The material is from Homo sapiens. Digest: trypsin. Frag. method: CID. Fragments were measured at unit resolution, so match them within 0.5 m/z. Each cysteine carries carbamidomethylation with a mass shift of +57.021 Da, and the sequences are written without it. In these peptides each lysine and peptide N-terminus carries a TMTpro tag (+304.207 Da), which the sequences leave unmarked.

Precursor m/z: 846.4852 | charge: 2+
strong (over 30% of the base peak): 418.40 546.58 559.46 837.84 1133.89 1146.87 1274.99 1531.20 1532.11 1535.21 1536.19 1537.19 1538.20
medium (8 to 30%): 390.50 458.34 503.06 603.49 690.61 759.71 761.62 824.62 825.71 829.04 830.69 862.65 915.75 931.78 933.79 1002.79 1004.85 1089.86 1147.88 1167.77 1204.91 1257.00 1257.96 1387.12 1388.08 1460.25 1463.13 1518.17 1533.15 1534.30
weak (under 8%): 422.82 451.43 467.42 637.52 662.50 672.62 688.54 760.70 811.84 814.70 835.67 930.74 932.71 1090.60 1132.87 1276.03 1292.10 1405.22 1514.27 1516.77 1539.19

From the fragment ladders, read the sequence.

The neutral mass calculated from the precursor m/z 846.4852 and charge 2+ is 1690.956 Da.

y series, C-terminal residue first, counted from water plus a proton (19.018):
y 559.46: +540.44 = a stretch of undetermined residues
y 688.54: +129.08 = E
y 759.71: +71.17 = A
y 830.69: +70.98 = A
y 931.78: +101.09 = T
y 1002.79: +71.01 = A
y 1089.86: +87.07 = S
y 1146.87: +57.01 = G
y 1274.99: +128.12 = Q
Going from the last y ion to the whole peptide (MH+): 416.97 = L/I with the terminal +304.21

Starting from a proton (1.007), the b series reads from the N-terminus:
b1 418.40: +417.39 = L/I with the terminal +304.21
b2 546.58: +128.18 = Q
b3 603.49: +56.91 = G
b4 690.61: +87.12 = S
b5 761.62: +71.01 = A
b6 862.65: +101.03 = T
b7 933.79: +71.14 = A
b8 1004.85: +71.06 = A
b9 1133.89: +129.04 = E
b10 1204.91: +71.02 = A
b11 1292.10: +87.19 = S
b13 1518.17: +226.07 = possibly E + P, or L/I + L/I (order not shown)
From the final b ion to the whole peptide (MH+ minus water): 155.78 = R

Sequence with mass gaps: LQGSATAAEAS[226.07]R. L = Leu or Ile.

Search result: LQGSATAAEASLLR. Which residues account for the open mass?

The gap of 226.07 is LL, calculated 226.168.
Total: 1690.954 Da calculated, 1690.956 Da from the precursor.

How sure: 99%
Assignments: 390.50: a1, 418.40: b1, 546.58: b2, 559.46: y5, 603.49: b3, 662.50: a4, 672.62: b4-H2O, 688.54: y6, 690.61: b4, 759.71: y7, 760.70: y7 iso1, 761.62: b5, 830.69: y8, 837.84: precursor-H2O²⁺, 862.65: b6, 915.75: b7-H2O, 931.78: y9, 932.71: y9 iso1, 933.79: b7, 1002.79: y10, 1004.85: b8, 1089.86: y11, 1133.89: b9, 1146.87: y12, 1147.88: y12 iso1, 1204.91: b10, 1257.96: y13-NH3, 1274.99: y13, 1276.03: y13 iso1, 1292.10: b11, 1518.17: b13